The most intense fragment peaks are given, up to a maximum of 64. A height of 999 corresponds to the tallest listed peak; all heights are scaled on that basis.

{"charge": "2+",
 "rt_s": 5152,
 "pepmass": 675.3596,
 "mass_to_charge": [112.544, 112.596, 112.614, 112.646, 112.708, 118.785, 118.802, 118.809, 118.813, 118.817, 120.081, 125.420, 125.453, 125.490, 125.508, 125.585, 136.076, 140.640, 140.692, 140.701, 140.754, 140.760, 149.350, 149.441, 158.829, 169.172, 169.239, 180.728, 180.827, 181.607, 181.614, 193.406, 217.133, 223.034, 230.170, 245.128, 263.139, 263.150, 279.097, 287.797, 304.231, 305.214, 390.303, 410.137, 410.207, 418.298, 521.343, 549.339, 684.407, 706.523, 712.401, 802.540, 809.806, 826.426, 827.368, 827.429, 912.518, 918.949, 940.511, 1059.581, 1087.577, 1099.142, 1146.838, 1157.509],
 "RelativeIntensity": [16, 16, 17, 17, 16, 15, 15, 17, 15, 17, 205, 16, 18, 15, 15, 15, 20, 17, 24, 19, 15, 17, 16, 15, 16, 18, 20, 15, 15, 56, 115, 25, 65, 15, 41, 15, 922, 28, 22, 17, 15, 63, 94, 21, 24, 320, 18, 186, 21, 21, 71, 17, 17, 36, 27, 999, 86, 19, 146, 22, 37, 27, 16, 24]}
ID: (+304.21)-IMYDIFPF (high)
Chemical formula: C61[13C]7H97N9[15N]2O15S
Theoretical neutral mass: 1348.7062 Da
Explained intensity: 76%
Bonds covered: 6 of 7
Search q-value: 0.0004
Protein match: Integrator complex subunit 13 (INTS13, Q9NVM9)
Species: Homo sapiens
Observed mass: 1348.705 Da
Cleavage: one end was not made by the enzyme
Order taken from the database: P7-F8
Peak labels:
- 827.429: b4
- 263.139: y2
- 418.298: b1
- 120.081: F immonium
- 549.339: b2
- 940.511: b5
- 390.303: a1
- 912.518: a5
- 712.401: b3
- 305.214: cleaved tag
- 1087.577: b6
- 410.207: y3
- 279.097: internal YD
- 1059.581: a6
- 410.137: internal MYD
- 684.407: a3
- 136.076: Y immonium
- 521.343: a2
- 245.128: y2-H2O

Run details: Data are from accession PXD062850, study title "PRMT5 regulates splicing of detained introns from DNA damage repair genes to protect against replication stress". Sample species: Homo sapiens. Digested with trypsin. Instrument and fragmentation method: Orbitrap Eclipse, HCD.